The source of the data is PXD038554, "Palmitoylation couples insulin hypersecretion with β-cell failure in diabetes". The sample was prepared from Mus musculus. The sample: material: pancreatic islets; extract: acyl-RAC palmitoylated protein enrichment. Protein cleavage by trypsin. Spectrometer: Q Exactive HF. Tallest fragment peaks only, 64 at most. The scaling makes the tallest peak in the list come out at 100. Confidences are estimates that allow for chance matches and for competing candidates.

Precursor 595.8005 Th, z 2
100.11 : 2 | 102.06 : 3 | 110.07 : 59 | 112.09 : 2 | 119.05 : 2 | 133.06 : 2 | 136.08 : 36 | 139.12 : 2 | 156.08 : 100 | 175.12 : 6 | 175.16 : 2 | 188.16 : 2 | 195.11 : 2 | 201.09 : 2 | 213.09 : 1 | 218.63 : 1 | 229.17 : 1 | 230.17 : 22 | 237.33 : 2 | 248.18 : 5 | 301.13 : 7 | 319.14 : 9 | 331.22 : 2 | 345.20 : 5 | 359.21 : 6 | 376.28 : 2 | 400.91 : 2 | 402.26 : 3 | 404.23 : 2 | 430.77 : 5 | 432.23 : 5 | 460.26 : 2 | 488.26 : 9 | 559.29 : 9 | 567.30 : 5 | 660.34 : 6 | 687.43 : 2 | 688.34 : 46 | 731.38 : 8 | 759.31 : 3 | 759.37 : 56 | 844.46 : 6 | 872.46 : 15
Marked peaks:
* 156.08 = y1 +H
* 319.14 = y2 +Y
* 432.23 = y3 +L
* 359.21 = b1 +[TMT6plex]-E
* 488.26 = b2 +E
* 559.29 = b3 +A
* 688.34 = b4 +E
* 759.37 = b5 +A
* 872.46 = b6 +L
* 301.13 = y2-H2O
* 331.22 = a1
* 460.26 = a2
* 660.34 = a4
* 731.38 = a5
* 844.46 = a6
* 201.09 = internal EA
* 102.06 = imm(E)
* 110.07 = imm(H)
* 136.08 = imm(Y)
* 230.17 = whole tag
Putative peptide: [TMT6plex]-EEAEALYH (confident, 99%)
Elemental formula: C50[13C]4H80N11[15N]O18
Calculated monoisotopic mass: 1189.5818 Da
Error: +3.9 ppm
Explained intensity: 87%
Bond coverage: 7 of 7
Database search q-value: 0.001
Precursor neutral mass: 1189.586 Da
Peptide ends: one end was not made by the enzyme
Order not fixed by the main ion series: none